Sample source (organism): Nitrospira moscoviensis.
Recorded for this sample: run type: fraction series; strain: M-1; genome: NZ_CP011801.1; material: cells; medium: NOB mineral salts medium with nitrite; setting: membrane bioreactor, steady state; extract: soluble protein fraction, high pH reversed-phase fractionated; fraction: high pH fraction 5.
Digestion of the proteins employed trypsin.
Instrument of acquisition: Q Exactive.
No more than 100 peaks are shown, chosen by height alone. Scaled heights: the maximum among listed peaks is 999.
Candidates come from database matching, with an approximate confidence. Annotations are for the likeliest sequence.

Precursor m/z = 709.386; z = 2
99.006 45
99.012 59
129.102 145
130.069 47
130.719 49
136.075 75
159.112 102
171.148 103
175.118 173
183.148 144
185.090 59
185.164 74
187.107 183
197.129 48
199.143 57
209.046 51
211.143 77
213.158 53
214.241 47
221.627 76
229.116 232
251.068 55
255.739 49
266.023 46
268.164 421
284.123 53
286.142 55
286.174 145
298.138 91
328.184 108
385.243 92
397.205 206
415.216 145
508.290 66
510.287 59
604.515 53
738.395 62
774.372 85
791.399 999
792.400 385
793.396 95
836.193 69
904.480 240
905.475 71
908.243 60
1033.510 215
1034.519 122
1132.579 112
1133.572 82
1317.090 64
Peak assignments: 175.118 (y1); 508.290 (y4); 791.399 (y7); 904.480 (y8); 187.107 (b2); 286.174 (b3); 385.243 (b4); 774.372 (y7-NH3); 268.164 (b3-H2O); 159.112 (a2); 171.148 (internal VV-CO); 183.148 (internal IP-CO); 199.143 (internal VV); 211.143 (internal IP); 229.116 (internal VE); 284.123 (internal PGE); 328.184 (internal VVE); 397.205 (internal EIPG); 415.216 (internal SVVE); 792.400 (y7 isotope)
Sequences that fit: {"VSVVEIPGEFSVR": "near certain"}
Elemental formula: C64H104N16O20 | Matched intensity: 65% | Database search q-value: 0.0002 | From protein: Transcription-repair-coupling factor (mfd, A0A0K2GJ73) | Residues: 173-185 | Observed mass: 1416.757 Da